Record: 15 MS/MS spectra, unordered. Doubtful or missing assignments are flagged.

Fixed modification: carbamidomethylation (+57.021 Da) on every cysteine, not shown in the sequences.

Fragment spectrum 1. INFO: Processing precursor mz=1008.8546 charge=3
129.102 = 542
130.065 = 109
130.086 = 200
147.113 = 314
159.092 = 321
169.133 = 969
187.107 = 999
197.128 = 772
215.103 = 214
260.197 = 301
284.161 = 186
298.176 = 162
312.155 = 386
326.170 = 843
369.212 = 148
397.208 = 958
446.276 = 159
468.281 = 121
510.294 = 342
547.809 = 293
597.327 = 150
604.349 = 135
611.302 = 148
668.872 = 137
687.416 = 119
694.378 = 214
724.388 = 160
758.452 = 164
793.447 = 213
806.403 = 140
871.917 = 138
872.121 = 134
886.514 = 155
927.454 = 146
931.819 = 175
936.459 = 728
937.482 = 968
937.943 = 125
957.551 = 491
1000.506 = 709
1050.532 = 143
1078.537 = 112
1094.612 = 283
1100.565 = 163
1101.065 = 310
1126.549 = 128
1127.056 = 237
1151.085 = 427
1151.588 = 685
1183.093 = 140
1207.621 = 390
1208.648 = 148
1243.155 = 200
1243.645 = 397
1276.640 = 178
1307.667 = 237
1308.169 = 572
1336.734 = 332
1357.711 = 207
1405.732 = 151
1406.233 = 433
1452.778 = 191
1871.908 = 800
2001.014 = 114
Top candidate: unidentified
Observed mass: 3023.542 Da

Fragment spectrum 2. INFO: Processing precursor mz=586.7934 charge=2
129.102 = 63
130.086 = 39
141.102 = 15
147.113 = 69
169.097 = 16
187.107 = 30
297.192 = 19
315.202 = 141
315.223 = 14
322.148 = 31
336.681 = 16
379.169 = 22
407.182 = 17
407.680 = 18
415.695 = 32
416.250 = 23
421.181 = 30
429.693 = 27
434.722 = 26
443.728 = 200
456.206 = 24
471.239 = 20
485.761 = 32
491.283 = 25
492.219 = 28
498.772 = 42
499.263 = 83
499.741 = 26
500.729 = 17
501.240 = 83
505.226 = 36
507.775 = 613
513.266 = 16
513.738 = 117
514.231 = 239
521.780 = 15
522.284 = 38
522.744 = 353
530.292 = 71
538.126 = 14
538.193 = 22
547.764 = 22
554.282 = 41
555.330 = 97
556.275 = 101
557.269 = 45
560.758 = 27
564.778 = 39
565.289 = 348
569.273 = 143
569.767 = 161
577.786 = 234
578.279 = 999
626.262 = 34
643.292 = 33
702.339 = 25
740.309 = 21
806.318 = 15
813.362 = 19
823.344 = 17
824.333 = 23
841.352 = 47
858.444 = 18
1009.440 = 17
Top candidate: unassigned
Observed mass: 1171.572 Da

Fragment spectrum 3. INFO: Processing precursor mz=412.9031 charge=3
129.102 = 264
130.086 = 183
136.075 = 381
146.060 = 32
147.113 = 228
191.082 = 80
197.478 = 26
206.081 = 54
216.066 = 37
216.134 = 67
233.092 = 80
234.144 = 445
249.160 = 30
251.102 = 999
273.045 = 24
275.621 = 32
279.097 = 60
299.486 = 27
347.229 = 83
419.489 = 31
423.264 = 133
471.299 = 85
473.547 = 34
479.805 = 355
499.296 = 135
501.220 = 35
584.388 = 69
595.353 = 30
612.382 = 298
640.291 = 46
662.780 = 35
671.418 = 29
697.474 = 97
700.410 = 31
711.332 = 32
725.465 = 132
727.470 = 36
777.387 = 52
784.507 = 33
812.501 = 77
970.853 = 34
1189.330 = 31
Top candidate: DYIRTQIISK (confidence 95%)
PTMs: none
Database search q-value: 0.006
Source protein: 26S proteasome non-ATPase regulatory subunit 12 (LOC113491986, A0A7E5V9S2)
Observed mass: 1235.687 Da
Fragment ions: {"129.102": "y1-H2O", "130.086": "y1-NH3", "136.075": "imm(Y)", "147.113": "y1", "216.134": "y2-H2O", "234.144": "y2", "251.102": "a2", "279.097": "b2", "347.229": "y3", "423.264": "y7(2+)", "479.805": "y8(2+)", "499.296": "IRTQ internal", "777.387": "b6"}

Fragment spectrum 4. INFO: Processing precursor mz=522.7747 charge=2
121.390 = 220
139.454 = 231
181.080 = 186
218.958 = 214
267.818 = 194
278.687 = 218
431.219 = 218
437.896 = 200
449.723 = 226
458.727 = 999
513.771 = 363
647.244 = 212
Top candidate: unknown
Observed mass: 1043.535 Da

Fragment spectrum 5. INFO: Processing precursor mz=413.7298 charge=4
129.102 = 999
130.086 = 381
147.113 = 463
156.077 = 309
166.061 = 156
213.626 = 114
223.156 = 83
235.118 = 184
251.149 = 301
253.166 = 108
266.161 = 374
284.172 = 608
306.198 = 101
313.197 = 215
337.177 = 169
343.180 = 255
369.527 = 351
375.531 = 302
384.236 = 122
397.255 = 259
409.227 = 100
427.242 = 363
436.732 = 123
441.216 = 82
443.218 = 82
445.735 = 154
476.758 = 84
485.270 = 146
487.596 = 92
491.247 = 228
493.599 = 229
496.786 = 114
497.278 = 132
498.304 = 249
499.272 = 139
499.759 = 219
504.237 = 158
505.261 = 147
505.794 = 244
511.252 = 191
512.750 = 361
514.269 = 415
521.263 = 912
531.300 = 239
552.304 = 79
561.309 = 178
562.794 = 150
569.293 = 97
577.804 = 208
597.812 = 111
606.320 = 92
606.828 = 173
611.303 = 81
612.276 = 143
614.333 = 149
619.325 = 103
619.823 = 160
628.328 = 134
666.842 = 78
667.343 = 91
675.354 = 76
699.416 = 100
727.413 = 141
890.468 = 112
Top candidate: no reliable match
Observed mass: 1650.890 Da

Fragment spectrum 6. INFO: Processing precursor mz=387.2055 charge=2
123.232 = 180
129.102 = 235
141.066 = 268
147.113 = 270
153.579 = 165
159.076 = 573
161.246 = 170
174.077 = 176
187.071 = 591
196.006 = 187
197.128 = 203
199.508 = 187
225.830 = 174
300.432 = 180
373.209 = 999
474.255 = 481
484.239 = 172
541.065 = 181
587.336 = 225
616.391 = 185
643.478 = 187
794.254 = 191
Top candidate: GEITPEK (confidence 80%)
Observed mass: 772.396 Da
Fragment ions: {"129.102": "y1-H2O", "147.113": "y1", "159.076": "a2", "187.071": "b2", "373.209": "y3", "474.255": "y4", "587.336": "y5"}

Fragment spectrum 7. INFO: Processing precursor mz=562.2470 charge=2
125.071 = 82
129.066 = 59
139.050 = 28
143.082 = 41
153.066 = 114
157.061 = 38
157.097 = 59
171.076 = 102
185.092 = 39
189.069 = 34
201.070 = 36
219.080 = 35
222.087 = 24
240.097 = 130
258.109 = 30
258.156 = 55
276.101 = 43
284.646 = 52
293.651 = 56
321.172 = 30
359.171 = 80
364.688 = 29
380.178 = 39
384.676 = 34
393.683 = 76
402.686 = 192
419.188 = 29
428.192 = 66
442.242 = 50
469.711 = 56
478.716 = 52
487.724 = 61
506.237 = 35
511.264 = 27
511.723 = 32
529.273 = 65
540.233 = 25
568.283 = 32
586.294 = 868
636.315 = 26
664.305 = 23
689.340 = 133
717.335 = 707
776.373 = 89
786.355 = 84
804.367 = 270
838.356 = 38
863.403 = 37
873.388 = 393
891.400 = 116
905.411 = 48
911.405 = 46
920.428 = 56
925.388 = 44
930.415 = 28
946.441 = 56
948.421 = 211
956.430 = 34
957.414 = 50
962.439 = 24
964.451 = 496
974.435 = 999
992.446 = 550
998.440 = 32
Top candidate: no confident match
Observed mass: 1122.479 Da

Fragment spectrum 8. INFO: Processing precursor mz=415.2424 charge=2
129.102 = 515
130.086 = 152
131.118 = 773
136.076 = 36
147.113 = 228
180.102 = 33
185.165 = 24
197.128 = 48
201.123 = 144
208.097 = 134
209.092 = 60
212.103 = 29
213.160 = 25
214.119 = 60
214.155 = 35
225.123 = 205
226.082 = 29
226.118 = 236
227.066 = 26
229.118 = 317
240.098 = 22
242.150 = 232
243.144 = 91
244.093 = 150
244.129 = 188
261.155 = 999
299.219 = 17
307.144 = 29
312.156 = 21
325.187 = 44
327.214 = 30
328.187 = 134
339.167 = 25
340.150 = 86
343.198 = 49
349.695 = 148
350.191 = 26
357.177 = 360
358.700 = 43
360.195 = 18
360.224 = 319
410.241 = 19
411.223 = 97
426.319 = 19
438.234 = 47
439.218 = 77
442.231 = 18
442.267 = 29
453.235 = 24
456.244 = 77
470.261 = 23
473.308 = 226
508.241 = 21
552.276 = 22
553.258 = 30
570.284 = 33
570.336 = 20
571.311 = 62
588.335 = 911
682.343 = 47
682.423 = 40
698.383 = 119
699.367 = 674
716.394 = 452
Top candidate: LQDLVNK (confidence 95%)
PTMs: none
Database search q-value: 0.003
Source protein: Retinoblastoma-binding protein 5 homolog isoform X1 (LOC113497260, A0A7E5VW76)
Observed mass: 828.470 Da
Fragment ions: {"129.102": "y1-H2O", "130.086": "y1-NH3", "147.113": "y1", "185.165": "LV-CO internal", "201.123": "DL-CO internal", "213.160": "LV internal", "214.119": "VN internal", "214.155": "a2", "225.123": "b2-NH3", "229.118": "DL internal", "242.150": "b2", "243.144": "y2-H2O", "244.093": "QD internal", "244.129": "y2-NH3", "261.155": "y2", "328.187": "DLV internal", "339.167": "b3-H2O", "340.150": "b3-NH3", "343.198": "y3-NH3", "349.695": "y6-H2O(2+)", "357.177": "b3", "358.700": "y6(2+)", "360.224": "y3", "442.231": "DLVN internal", "442.267": "a4", "453.235": "b4-NH3", "456.244": "QDLV internal", "470.261": "b4", "473.308": "y4", "571.311": "y5-NH3", "588.335": "y5", "698.383": "y6-H2O", "699.367": "y6-NH3", "716.394": "y6"}

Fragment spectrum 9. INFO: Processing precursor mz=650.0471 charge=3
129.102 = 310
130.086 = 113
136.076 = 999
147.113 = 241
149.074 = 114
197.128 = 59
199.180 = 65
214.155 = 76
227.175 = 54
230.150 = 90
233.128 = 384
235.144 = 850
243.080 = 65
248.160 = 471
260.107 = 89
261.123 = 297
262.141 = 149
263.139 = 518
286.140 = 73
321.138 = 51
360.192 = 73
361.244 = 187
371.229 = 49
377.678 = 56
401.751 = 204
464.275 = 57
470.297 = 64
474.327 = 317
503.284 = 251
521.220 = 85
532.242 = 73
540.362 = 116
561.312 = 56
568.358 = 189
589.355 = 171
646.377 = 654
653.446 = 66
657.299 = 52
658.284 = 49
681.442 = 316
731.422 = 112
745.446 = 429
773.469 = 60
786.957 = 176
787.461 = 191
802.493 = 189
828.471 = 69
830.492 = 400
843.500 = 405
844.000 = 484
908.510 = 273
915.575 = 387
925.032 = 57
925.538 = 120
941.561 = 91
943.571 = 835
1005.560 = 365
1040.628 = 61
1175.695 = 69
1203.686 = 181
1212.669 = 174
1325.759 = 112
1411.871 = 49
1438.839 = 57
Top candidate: not identified
Observed mass: 1947.119 Da

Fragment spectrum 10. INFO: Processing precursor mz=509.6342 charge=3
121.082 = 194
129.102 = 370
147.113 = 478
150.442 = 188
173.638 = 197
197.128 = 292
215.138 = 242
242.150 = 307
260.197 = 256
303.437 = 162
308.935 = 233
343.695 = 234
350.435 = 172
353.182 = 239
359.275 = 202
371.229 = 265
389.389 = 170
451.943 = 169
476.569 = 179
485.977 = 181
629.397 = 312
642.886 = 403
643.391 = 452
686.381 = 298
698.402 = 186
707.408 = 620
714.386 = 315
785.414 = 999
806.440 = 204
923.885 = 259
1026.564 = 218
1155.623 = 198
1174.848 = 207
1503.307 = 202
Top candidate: IESREVALQIQLK (confidence 99%)
PTMs: none
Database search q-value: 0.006
Source protein: Uncharacterized protein LOC113494928 isoform X1 (LOC113494928, A0A7E5VLU0)
Observed mass: 1525.881 Da
Fragment ions: {"129.102": "y1-H2O", "147.113": "y1", "215.138": "a2", "242.150": "LQ internal", "260.197": "y2", "371.229": "y3-NH3", "629.397": "y5", "642.886": "y11(2+)", "643.391": "y11(2+) isotope", "686.381": "a6", "698.402": "y12-H2O(2+)", "707.408": "y12(2+)", "714.386": "b6", "785.414": "b7", "1026.564": "b9"}

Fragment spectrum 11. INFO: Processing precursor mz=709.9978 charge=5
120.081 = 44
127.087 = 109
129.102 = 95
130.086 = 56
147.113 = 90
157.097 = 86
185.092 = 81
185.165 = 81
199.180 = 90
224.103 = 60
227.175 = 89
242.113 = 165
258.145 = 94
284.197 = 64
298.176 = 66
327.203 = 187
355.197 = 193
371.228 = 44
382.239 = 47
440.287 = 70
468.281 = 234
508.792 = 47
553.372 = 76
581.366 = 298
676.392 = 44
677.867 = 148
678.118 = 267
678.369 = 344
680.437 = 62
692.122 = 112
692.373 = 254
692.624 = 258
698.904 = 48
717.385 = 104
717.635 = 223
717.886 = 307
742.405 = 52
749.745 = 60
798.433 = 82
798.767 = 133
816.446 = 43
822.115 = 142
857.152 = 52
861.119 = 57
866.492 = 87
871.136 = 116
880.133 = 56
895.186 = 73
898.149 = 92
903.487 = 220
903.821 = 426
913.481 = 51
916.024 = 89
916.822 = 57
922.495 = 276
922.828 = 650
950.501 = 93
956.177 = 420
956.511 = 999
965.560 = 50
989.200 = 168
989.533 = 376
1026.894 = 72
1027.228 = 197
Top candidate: no confident match
Observed mass: 3544.953 Da

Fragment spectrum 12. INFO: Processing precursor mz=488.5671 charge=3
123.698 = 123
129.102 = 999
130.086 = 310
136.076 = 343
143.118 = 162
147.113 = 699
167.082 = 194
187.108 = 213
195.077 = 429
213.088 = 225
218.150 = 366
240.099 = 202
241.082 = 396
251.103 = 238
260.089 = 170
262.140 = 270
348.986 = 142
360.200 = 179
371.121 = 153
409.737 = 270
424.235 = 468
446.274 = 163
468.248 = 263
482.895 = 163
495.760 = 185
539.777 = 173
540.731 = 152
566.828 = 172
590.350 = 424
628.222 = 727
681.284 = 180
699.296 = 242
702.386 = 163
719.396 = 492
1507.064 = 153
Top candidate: QEESGDVESKLDK (confidence 98%)
PTMs: none
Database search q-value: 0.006
Source protein: Uncharacterized protein LOC113494256 (LOC113494256, A0A7E5VJD6)
Observed mass: 1462.679 Da
Fragment ions: {"129.102": "y1-H2O", "130.086": "y1-NH3", "147.113": "y1", "240.099": "b2-H2O", "241.082": "b2-NH3", "260.089": "SGD internal", "262.140": "y2", "360.200": "y6(2+)", "409.737": "y7(2+)", "482.895": "precursor-NH3(3+)", "495.760": "y9(2+)", "590.350": "y5", "628.222": "b6-H2O", "719.396": "y6"}

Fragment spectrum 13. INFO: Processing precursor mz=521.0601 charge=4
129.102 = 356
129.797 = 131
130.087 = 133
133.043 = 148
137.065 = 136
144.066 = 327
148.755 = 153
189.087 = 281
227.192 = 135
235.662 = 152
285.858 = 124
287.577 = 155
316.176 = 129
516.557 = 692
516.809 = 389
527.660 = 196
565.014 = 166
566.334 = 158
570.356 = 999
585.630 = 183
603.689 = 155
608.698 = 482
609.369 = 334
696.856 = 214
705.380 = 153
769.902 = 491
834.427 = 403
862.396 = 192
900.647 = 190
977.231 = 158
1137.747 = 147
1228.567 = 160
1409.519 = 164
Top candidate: no confident match
Observed mass: 2080.211 Da

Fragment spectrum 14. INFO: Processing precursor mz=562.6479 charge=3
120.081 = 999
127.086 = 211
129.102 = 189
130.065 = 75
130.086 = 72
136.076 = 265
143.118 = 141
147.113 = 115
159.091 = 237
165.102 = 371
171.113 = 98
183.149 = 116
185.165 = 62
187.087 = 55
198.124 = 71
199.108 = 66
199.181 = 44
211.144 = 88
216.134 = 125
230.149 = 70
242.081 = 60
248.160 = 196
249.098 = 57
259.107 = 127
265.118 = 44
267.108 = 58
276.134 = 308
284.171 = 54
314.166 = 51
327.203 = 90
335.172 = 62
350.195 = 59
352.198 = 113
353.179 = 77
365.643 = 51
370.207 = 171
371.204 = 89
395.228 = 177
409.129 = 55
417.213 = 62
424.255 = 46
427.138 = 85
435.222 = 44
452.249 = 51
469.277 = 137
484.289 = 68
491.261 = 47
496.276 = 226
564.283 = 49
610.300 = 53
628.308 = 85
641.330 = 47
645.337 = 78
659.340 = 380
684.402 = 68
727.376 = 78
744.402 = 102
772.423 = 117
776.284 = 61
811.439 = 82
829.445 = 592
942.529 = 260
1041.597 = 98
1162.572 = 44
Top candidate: KTVPVAASTSVPAQAMK (confidence 60%)
Observed mass: 1684.922 Da
Fragment ions: {"129.102": "y1-H2O", "130.086": "y1-NH3", "147.113": "y1", "230.149": "b2", "628.308": "y6-NH3", "645.337": "y6", "727.376": "y7-NH3", "744.402": "y7", "942.529": "b10", "1041.597": "b11"}

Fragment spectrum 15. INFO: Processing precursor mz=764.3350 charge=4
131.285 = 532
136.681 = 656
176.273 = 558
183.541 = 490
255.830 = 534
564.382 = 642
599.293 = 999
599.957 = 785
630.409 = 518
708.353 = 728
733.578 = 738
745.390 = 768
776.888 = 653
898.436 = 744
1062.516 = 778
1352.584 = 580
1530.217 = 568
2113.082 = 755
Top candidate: no peptide assigned
Observed mass: 3053.311 Da

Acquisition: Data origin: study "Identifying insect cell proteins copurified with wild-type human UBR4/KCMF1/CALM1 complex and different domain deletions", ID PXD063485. Sample source (organism): Trichoplusia ni. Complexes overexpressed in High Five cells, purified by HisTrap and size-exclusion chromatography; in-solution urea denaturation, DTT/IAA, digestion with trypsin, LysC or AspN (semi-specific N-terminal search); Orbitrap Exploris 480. Recorded for this sample: strain: High Five cells; material: purified recombinant human UBR4/KCMF1/CALM1 complex with copurified insect proteins; extract: HisTrap affinity and size-exclusion purification. The digest was prepared with trypsin. How were the spectra acquired? On Orbitrap Exploris 480, using HCD.